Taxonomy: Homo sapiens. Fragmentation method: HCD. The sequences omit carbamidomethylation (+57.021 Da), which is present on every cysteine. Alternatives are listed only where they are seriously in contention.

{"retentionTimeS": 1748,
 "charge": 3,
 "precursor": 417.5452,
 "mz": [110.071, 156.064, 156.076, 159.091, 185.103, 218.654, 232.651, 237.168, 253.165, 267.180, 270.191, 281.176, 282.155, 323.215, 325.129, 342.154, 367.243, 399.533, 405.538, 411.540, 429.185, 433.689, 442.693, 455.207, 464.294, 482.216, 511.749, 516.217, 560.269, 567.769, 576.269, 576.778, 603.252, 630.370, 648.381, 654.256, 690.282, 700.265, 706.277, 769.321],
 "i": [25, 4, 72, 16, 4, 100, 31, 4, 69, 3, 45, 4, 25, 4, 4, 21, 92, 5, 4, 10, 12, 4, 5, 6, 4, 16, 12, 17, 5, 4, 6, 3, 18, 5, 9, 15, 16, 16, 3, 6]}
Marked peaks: 110.07 (imm H) | 156.08 (y1) | 159.09 (imm W) | 232.65 (b4 2+) | 253.17 (b2-NH3) | 270.19 (b2) | 281.18 (b5 2+) | 342.15 (y2) | 367.24 (b3) | 411.54 (precursor-H2O 3+) | 429.19 (y3) | 433.69 (y8-H2O 2+) | 442.69 (y8 2+) | 464.29 (b4) | 482.22 (y9-H2O 2+) | 516.22 (y4) | 560.27 (y10-H2O 2+) | 603.25 (y5) | 630.37 (b6-H2O) | 648.38 (b6) | 690.28 (y6) | 769.32 (y7-H2O)
Interpretation: IRPPPSSSSWH
Chance of being right: 99%
Mods: none
Chemical formula: C56H83N17O16
Theoretical neutral mass: 1249.6204 Da
Mass error: -5.3 ppm
Intensity explained: 69%
Bonds covered: 9 of 10
Source protein: Ras association domain-containing protein 2 (RASSF2, P50749)
Protein's organism: Homo sapiens
Observed mass: 1249.614 Da
Residues the ladder does not order: I1-R2